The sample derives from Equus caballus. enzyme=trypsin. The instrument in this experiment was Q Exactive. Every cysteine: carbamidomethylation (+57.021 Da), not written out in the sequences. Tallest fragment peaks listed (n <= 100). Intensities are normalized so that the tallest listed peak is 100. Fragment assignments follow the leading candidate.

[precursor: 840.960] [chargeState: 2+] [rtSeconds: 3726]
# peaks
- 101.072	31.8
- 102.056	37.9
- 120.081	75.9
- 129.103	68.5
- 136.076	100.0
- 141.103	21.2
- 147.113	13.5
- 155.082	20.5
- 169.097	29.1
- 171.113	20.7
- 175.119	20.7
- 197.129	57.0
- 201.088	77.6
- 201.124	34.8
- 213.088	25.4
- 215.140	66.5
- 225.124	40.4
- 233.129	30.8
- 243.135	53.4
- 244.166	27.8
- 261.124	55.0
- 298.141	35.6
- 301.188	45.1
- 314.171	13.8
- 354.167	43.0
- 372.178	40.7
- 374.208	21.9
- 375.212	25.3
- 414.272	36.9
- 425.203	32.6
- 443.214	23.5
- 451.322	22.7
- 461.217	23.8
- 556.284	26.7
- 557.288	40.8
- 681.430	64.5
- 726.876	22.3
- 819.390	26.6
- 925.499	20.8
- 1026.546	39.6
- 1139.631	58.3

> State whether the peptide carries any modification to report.
No reportable modification.

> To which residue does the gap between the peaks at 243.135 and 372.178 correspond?
Taking the difference yields 129.043, in agreement with glutamate (E), residue mass 129.043.

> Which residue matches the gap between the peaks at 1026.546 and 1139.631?
The spacing comes out at 113.085. That corresponds to leucine or isoleucine (L/I), residue mass 113.084.

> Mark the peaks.
y1 +K	147.113
y2 +P	244.166
y3 +G	301.188
y4 +L	414.272
y7 +PGL	681.430
y9 +DE	925.499
y10 +T	1026.546
y11 +L	1139.631
b2 +EL	243.135
b3 +E	372.178
b4 +A	443.214
y1-H2O	129.103
b2-H2O	225.124
b3-H2O	354.167
b4-H2O	425.203
a1	102.056
a2	215.140
int PG	155.082
int AV	171.113
int EA	201.088
int LEA	314.171

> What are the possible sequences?
ELEAVLTDEPGLLGPK (99%)

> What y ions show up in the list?
y1, y2, y3, y4, y7, y9, y10 and y11.